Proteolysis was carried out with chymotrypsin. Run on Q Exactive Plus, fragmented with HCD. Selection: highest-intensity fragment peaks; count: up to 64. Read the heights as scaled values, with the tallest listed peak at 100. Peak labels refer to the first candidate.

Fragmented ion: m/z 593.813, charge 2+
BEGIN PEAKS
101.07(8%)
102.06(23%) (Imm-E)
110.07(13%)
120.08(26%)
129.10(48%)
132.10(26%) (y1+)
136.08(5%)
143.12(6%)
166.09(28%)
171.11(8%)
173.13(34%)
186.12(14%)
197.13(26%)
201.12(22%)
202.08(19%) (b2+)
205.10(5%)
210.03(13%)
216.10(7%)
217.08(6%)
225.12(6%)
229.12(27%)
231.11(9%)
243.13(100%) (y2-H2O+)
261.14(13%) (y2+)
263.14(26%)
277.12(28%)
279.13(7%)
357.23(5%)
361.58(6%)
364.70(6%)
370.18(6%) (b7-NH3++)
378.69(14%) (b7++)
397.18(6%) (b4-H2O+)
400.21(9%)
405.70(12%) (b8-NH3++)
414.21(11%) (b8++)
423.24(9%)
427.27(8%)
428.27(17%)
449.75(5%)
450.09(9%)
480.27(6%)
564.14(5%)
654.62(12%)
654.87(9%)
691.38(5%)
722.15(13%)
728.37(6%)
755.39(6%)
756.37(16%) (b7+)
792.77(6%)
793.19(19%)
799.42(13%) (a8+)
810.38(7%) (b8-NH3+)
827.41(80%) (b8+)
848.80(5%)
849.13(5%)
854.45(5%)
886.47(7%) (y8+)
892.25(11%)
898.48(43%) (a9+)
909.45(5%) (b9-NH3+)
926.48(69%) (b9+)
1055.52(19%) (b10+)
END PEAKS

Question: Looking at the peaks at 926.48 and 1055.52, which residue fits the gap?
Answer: Spacing 129.04 -> glutamate (E), residue mass 129.04.

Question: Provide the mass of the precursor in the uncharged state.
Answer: With 1.00728 as the proton mass, (m/z − 1.00728) × 2 = 1185.611 Da.

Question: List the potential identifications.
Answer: SNVNRNAAVEL - confident, 99%

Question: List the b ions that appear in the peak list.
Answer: b2, b7, b8, b9 and b10.